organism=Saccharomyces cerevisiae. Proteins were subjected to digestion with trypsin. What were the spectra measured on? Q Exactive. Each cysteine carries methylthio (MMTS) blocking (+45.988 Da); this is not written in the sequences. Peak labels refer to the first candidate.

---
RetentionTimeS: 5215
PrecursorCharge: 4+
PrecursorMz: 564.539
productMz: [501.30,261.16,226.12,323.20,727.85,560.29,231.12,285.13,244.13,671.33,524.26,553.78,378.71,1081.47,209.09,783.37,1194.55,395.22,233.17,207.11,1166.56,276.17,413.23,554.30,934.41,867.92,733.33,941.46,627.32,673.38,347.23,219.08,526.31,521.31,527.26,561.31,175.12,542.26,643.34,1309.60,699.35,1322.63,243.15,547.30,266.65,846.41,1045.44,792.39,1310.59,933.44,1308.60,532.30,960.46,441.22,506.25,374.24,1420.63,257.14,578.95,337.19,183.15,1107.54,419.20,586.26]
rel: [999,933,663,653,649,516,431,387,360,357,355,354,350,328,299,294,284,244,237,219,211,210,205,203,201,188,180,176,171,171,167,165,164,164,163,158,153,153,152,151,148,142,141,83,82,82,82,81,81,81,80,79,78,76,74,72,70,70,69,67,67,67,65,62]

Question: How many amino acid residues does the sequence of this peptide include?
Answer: 19 residues long.

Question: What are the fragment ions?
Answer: y2 (261.16) | y3 (374.24) | y4 (521.31) | y9++ (553.78) | y10++ (627.32) | y12++ (699.35) | y13++ (727.85) | b2 (276.17) | b3 (413.23) | b4 (560.29) | b5 (673.38) | b5++ (337.19) | b15++ (867.92) | b15+++ (578.95) | b16++ (941.46) | y2-H2O (243.15) | y2-NH3 (244.13) | y11-H2O (1322.63) | y14-NH3++ (783.37) | b3-H2O (395.22) | a4 (532.30) | KHFI internal (526.31)

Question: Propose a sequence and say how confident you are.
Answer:
* FKHFIQGGSFGNREEFINK | 0.99

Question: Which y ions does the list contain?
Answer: y2, y3, y4, y9, y10, y12 and y13.

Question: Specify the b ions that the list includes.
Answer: b2, b3, b4, b5, b15 and b16.

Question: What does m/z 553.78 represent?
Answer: The peak at m/z 553.78 belongs to y9++, i.e. the last 9 residues (GNREEFINK), charge 2+.